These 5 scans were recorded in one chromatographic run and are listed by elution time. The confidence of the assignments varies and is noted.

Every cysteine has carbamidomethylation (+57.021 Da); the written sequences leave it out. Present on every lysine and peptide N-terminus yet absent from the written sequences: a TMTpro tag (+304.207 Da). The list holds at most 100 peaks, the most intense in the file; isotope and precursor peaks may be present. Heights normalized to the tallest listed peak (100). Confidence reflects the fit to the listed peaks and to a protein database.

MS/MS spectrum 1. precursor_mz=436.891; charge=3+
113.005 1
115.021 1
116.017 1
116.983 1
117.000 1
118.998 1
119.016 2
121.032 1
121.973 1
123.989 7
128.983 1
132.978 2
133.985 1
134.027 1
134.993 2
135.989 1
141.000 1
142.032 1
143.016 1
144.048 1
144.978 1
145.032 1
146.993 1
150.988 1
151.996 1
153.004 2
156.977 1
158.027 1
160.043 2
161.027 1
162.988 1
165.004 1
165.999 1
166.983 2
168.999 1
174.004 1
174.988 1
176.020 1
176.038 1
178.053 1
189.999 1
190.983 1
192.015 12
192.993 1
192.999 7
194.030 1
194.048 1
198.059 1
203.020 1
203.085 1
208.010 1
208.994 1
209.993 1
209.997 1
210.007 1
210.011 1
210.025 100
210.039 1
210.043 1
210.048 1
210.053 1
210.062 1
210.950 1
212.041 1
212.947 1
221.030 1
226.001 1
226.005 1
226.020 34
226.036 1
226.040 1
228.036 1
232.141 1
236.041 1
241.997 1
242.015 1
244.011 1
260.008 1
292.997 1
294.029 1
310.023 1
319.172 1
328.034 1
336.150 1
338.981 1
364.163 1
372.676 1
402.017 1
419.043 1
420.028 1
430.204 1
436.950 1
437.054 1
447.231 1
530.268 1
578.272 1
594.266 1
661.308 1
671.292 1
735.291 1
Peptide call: unknown
Measured neutral mass: 1307.651 Da

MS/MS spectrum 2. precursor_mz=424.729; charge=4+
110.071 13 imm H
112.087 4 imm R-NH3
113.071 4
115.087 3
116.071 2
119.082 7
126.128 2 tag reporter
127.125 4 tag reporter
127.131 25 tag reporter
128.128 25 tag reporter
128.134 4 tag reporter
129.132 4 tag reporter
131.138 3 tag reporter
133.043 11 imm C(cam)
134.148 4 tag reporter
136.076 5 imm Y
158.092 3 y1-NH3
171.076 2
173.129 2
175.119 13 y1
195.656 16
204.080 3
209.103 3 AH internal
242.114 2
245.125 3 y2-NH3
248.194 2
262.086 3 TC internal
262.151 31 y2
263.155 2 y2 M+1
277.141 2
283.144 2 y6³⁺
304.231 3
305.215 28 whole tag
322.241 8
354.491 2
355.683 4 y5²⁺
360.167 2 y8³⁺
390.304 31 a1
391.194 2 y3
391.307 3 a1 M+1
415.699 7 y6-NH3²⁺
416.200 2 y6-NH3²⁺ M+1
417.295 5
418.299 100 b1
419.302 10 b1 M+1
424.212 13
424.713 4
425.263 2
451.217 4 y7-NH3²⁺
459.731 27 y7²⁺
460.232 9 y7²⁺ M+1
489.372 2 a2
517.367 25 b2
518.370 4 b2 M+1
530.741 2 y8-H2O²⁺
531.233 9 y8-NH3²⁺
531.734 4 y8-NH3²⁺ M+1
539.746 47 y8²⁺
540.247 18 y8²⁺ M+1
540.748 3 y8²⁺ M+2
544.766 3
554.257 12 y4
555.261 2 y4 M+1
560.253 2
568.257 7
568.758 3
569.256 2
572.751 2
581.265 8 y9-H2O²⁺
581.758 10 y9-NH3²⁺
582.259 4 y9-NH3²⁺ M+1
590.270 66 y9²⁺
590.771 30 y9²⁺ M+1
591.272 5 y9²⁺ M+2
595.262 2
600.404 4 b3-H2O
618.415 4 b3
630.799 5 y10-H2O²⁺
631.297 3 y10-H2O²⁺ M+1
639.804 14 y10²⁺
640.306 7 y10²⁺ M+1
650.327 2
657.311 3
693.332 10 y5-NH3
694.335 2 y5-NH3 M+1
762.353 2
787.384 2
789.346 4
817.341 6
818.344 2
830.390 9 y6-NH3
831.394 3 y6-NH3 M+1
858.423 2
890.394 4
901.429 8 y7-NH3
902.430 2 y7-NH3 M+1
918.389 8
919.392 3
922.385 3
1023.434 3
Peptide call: IVTCAHRYESR (confidence 99%)
Modified residues: only the fixed ones; Intensity explained: 83%; Bond coverage: 10 of 10; Measured neutral mass: 1694.887 Da

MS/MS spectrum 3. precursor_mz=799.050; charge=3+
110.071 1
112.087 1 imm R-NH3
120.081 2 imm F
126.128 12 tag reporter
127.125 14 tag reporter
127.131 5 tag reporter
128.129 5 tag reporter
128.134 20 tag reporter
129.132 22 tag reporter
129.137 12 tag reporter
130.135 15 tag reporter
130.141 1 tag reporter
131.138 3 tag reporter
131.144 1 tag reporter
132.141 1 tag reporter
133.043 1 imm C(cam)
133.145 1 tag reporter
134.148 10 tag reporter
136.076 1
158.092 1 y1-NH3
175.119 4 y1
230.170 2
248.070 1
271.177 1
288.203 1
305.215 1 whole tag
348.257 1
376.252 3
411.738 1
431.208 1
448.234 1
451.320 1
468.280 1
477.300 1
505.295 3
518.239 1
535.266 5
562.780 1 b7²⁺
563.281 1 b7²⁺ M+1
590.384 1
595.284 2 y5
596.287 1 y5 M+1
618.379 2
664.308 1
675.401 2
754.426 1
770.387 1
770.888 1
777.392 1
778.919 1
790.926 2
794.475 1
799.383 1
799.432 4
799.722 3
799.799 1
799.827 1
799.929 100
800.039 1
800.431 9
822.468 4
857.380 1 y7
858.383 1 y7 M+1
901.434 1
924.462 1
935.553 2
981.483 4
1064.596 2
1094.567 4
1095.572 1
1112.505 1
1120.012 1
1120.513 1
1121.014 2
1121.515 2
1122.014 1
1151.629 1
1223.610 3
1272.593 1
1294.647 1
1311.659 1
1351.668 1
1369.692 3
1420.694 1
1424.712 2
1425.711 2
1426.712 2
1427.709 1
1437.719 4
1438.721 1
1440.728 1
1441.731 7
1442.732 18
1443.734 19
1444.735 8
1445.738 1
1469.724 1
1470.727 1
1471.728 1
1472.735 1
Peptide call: SGLRMCDLVSDFDGFSER (confidence 75%)
Measured neutral mass: 2394.128 Da
Probable second peptide in the scan: AELGFLESCLR/2 at m/z 799.93, with y2 288.20, y3 448.23, b2 505.30, y4 535.27, b3 618.38, y5 664.31, b4 675.40, y6 777.39, b5 822.47, y7 924.46, b6 935.55, y8 981.48, b7 1064.60, y9 1094.57, b8 1151.63, y10 1223.61, b9 1311.66

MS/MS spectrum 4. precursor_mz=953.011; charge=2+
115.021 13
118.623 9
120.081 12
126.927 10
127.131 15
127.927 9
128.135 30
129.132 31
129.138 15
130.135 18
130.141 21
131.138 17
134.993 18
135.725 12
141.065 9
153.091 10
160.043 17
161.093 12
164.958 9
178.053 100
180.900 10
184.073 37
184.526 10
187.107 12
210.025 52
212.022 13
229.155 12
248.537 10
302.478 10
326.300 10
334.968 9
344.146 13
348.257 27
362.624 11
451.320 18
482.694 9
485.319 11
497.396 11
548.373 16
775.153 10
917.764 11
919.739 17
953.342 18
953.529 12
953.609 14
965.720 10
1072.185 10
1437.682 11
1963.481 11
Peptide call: unidentified
Measured neutral mass: 1904.007 Da

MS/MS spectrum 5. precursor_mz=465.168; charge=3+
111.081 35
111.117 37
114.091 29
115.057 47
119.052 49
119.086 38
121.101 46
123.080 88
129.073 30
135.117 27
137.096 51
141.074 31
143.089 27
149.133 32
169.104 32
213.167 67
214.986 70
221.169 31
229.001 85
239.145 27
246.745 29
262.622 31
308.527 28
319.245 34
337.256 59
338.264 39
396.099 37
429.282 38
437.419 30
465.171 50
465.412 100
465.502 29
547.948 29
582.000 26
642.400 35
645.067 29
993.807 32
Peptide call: unassigned
Measured neutral mass: 1392.482 Da

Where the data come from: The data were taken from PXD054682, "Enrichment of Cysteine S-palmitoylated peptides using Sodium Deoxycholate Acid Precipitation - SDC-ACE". The study's record names Acyrthosiphon pisum and Mus musculus. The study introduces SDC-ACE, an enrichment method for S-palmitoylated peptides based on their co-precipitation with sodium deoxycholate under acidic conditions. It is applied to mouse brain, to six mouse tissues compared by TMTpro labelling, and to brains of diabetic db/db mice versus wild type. Conditions of this sample: material: tissue membrane protein fraction (pooled TMT mix of six tissues); tmt channels: kidney, heart, brain, liver, brown adipose tissue, white adipose tissue (2 replicates each), tissue mixture; extract: SDC-ACE enriched de-palmitoylated peptides; method: TMTpro labelling, high pH RP fractionation, Orbitrap Exploris 480, HCD; fraction: high pH fraction 05. Digestion was done with trypsin. Peptide fragmentation: HCD.